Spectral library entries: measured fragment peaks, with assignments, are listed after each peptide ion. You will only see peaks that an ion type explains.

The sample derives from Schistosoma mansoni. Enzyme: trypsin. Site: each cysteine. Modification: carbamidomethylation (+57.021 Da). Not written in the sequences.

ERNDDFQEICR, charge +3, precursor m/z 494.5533
120.0813 100 imm F
133.0432 9 imm C(cam)
175.1190 22 y1
318.1241 11 y2-17
335.1492 14 y2
448.2352 19 y3
497.2106 7 b4-18
515.2224 7 b4
559.2699 4 y4-18
577.2788 50 y4
612.2372 12 b5-18
630.2491 97 b5
688.3080 31 y5-17
705.3378 17 y5
777.3153 16 b6
Est. probability: 0.99

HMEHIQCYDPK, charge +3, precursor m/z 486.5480
101.0708 8 imm Q
101.1078 6 imm K
102.0552 11 imm E
110.0714 54 imm H
129.1023 38 y1-18
130.0862 16 y1-17
133.0434 7 imm C(cam)
136.0757 18 imm Y
147.1129 34 y1
226.1548 20 y2-18
227.1393 4 y2-17
244.1658 100 y2
251.1504 9 internal-HI
267.1083 2 internal-EH
269.1069 12 b2
289.0969 2 internal-QC
296.1065 9 internal-CY-28
324.1018 4 internal-CY
380.1390 12 b3-18
398.1489 17 b3
439.1284 14 internal-CYD
507.2136 11 a4
535.2089 35 b4
776.3488 11 b6
Est. probability: 0.99

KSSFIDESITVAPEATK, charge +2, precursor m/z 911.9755
129.1006 27 y1-18
130.0862 6 y1-17
147.1129 10 y1
199.1076 2 b2-17
216.1348 3 b2
227.1030 8 internal-PE
235.1087 2 internal-SF
248.1609 13 y2
298.1395 14 internal-APE
319.1970 15 y3
399.1882 7 internal-PEAT
400.2090 2 y8-17(2+)
432.2258 2 b4-18
448.2417 2 y4
450.2348 3 b4
527.2843 10 y5-18
535.3239 7 a5
545.2928 100 y5
563.3214 5 b5
598.3220 4 y6-18
616.3314 41 y6
678.3488 6 b6
715.3999 6 y7
816.4466 26 y8
894.4202 2 b8
929.5283 10 y9
1007.5022 7 b9
1016.5665 21 y10
1090.5444 6 b10-18
1108.5510 7 b10
1145.5988 8 y11
1189.6069 7 b11-18
1207.6179 9 b11
1260.6401 21 y12
1278.6492 20 b12
1373.7053 9 y13
Est. probability: 0.99